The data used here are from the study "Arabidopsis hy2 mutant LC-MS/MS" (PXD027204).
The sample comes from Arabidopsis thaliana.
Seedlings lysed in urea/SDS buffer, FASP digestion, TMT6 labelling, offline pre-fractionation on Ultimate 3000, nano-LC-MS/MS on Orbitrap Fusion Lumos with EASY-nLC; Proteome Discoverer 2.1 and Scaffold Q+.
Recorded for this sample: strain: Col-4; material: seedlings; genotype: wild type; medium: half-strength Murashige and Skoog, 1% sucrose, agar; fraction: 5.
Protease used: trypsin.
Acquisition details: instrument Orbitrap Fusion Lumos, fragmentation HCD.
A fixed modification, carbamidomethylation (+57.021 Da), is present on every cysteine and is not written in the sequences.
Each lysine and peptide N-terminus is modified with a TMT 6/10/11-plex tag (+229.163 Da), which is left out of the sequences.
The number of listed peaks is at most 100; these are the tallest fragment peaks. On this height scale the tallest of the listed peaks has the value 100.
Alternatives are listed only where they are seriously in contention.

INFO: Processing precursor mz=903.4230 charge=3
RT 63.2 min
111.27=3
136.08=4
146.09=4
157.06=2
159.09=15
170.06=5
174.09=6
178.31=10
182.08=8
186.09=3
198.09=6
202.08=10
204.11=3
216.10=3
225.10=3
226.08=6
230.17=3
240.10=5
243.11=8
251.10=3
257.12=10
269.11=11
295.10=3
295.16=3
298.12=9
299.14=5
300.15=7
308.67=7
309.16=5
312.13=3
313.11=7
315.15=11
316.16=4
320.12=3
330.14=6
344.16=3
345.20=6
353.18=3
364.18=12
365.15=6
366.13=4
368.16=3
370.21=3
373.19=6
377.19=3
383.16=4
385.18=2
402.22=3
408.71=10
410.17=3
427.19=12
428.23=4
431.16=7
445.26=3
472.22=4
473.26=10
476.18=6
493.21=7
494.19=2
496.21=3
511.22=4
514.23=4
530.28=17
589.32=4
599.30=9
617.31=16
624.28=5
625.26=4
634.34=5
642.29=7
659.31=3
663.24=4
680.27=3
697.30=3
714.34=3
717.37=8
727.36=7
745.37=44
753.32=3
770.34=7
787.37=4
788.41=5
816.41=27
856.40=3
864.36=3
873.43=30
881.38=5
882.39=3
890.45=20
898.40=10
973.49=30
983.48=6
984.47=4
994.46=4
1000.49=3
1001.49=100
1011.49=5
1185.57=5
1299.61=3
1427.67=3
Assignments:
ion	m/z
y1 +Y	182.08
y2 +S	269.11
y3 +N	383.16
y4 +Q	511.22
y5 +W	697.30
b1 +D	345.20
b2 +G	402.22
b3 +A	473.26
b4 +G	530.28
b5 +S	617.31
b6 +Q	745.37
b7 +A	816.41
b8 +G	873.43
b9 +Q	1001.49
b11 +PS	1185.57
b12 +N	1299.61
b13 +Q	1427.67
y2-H2O	251.10
y3-H2O	365.15
y3-NH3	366.13
y4-H2O	493.21
y4-NH3	494.19
y5-NH3	680.27
b5-H2O	599.30
b6-H2O	727.36
b8-NH3	856.40
b9-H2O	983.48
b9-NH3	984.47
a3	445.26
a5	589.32
a6	717.37
a7	788.41
a9	973.49
SN-CO internal	174.09
GQ internal	186.09
SQ-H2O internal	198.09
SN internal	202.08
SQ internal	216.10
NQ internal	243.11
QQ internal	257.12
PSN internal	299.14
SNQ-H2O internal	312.13
WQ internal	315.15
SNQ internal	330.14
QSQ internal	344.16
QQL internal	370.21
QQQ internal	385.18
QPSN internal	427.19
QLW internal	428.23
QSQQ internal	472.22
PSNQS internal	514.23
PSNQSQ internal	642.29
imm. Y	136.08
imm. W	159.09
intact tag	230.17
Proposed sequence: DGAGSQAGQPSNQSQQQLWQNSY - very high
Elemental formula: C110[13C]4H171N34[15N]O42; Calculated monoisotopic mass: 2707.2425 Da; Bond coverage: 17 of 22; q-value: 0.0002; Stretches of unproven order: P10-S11, S14-L18